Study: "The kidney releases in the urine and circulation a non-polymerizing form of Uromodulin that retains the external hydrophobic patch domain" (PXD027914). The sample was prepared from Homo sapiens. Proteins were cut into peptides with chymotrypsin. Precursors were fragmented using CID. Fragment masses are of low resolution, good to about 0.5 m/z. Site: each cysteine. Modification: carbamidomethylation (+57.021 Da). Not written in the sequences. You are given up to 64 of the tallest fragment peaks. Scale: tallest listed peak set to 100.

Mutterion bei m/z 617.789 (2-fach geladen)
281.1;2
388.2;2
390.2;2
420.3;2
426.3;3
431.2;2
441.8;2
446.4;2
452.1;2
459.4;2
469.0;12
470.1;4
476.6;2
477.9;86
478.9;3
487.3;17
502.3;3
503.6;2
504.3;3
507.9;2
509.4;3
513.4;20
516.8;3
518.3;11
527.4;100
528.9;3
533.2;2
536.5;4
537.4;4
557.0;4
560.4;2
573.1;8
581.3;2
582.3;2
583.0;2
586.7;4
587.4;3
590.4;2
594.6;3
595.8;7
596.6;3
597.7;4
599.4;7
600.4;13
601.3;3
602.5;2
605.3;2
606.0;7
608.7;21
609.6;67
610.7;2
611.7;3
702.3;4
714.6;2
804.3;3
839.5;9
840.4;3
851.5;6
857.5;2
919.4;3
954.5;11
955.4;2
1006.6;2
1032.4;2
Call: TTLDRDHDVY
How sure: 99%
Explained intensity: 65%
From protein: Angiopoietin-related protein 2 (ANGPTL2, Q9UKU9)
Location: 417-426
Measured neutral mass: 1233.563 Da
Order taken from the database: none
Annotation: 281.1 y2 | 533.2 y4 | 804.3 y6 | 919.4 y7 | 1032.4 y8 | 587.4 b5 | 702.3 b6 | 839.5 b7 | 954.5 b8 | 477.9 b8^2 | 527.4 b9^2 | 469.0 b8-H2O^2 | 518.3 b9-H2O^2 | 608.7 precursor-H2O^2 | 609.6 precursor-NH3^2 | 840.4 b7 M+1 | 955.4 b8 M+1